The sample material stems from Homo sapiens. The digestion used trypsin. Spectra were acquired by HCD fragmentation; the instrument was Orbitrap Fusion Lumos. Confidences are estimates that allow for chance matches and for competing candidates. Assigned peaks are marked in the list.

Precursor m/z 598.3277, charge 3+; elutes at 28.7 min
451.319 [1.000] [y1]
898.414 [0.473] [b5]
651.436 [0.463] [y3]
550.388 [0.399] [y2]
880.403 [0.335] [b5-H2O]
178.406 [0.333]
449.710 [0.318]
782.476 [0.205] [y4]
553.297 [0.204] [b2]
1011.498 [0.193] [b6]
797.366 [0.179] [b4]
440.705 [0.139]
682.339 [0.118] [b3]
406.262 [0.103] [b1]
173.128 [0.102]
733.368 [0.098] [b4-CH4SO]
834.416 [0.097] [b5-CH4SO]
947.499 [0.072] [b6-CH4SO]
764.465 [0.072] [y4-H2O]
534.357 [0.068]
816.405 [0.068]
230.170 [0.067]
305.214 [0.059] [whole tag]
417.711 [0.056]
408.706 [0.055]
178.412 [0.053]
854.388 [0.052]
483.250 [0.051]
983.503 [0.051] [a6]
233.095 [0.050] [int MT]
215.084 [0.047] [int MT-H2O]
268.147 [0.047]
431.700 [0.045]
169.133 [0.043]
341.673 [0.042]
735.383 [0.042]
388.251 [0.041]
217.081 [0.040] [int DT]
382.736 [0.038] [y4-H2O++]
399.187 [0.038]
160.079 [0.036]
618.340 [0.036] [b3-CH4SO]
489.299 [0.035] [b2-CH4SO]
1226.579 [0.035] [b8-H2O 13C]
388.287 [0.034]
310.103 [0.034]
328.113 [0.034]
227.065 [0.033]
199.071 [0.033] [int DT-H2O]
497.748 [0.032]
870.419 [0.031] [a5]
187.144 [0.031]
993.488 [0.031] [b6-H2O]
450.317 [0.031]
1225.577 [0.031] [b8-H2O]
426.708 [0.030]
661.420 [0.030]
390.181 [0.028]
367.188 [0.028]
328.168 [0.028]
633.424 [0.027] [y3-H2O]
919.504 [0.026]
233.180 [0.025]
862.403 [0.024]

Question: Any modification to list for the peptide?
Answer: Yes. The peptide carries the following: a TMTpro tag on the N-terminus, oxidation on M2 and a TMTpro tag on K10.

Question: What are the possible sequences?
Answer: (+304.21)-TM(+15.99)EDTLMTVK(+304.21)
Posterior probability: 0.99

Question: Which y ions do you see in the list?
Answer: y1, y2, y3 and y4.

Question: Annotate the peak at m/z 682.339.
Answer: m/z 682.339 is assigned as b3, that is, the first 3 residues (TME), charge 1+.

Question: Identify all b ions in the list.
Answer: b1, b2, b3, b4, b5 and b6.

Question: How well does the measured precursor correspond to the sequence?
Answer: A theoretical m/z of 598.3275 puts the error at +0.3 ppm.